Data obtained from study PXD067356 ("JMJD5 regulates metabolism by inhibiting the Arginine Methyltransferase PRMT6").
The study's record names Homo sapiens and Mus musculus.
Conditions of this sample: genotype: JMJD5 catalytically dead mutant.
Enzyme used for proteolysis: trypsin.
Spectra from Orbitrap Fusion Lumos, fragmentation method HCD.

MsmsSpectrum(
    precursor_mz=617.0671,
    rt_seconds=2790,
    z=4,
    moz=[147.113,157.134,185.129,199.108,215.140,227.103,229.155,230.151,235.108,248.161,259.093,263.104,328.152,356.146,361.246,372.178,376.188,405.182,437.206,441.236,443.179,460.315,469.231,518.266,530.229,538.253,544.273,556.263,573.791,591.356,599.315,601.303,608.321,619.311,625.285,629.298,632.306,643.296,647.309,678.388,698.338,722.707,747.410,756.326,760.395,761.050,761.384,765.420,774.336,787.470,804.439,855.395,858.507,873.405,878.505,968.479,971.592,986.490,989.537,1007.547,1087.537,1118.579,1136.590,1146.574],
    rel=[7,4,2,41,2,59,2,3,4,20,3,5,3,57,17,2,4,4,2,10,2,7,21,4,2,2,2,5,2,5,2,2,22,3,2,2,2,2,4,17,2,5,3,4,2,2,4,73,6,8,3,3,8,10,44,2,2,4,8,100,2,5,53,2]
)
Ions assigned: [(147.113, "y1 +K"), (804.439, "y6"), (722.707, "y17+++"), (761.050, "y18+++ +D"), (185.129, "b2 +AL"), (157.134, "a2"), (761.384, "y18+++ 13C")]
Top hit: ALDPEIYRNVEFDVWLDSRK
Certainty: toss-up, 60%
Measured neutral mass: 2464.239 Da
Likely also present: DFLAGGIAAAISK, charge 2, m/z 617.34; its peaks: b2 263.104, b3 376.188, y9 787.470, y10 858.507, y11 971.592